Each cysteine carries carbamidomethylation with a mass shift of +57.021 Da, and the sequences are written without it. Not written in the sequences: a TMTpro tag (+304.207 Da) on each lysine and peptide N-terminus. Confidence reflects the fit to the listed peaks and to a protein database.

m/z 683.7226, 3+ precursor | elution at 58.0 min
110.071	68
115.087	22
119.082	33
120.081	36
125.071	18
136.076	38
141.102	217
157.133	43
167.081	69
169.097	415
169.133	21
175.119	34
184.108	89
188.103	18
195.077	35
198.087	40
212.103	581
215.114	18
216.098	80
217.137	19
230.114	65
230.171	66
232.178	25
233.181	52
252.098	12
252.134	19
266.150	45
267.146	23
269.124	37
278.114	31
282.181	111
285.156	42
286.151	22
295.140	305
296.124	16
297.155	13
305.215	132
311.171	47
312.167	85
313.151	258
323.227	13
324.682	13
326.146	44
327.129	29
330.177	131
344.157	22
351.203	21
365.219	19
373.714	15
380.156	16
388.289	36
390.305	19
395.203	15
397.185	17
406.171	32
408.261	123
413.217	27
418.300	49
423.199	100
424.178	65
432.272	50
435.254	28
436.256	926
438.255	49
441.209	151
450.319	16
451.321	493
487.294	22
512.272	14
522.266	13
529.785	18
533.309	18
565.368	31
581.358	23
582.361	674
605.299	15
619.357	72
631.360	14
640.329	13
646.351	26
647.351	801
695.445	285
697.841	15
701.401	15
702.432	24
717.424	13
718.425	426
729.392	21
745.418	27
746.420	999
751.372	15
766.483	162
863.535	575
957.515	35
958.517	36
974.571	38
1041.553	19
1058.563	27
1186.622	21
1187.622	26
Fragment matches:
mz,ion
451.321,y1 +K
582.361,y2 +M
695.445,y3 +I
766.483,y4 +A
863.535,y5 +P
432.272,y5++
436.256,b1 +M
533.309,b2 +P
647.351,b3 +N
746.420,b4 +V
957.515,b6 +PN
1058.563,b7 +T
1186.622,b8 +Q
974.571,y6-NH3
729.392,b4-NH3
408.261,a1
619.357,a3
718.425,a4
141.102,internal-PA-CO
169.097,internal-PA
184.108,internal-PN-CO
188.103,internal-NT-CO
198.087,internal-NT-H2O
212.103,internal-PN
216.098,internal-NT
230.114,internal-TQ
282.181,internal-PAI
295.140,internal-PNT-H2O
297.155,internal-QPA
311.171,internal-PNV
313.151,internal-PNT
326.146,internal-NTQ-H2O
344.157,internal-NTQ
441.209,internal-PNTQ
522.266,internal-PNVPN
305.215,tag ion
958.517,b6 13C
1187.622,b8 13C
ID: MPNVPNTQPAIMK (99%)
Modified residues: only the fixed ones; Formula: C78[13C]14H155N19[15N]4O24S2; Precursor mass error: +2.5 ppm; Explained intensity: 81%; Backbone bonds with an ion: 11 of 12; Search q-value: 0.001; Species: Homo sapiens

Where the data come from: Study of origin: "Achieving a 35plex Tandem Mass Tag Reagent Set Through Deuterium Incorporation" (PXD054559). Organism(s): Homo sapiens. Protein cleavage by trypsin. Fragmented by HCD.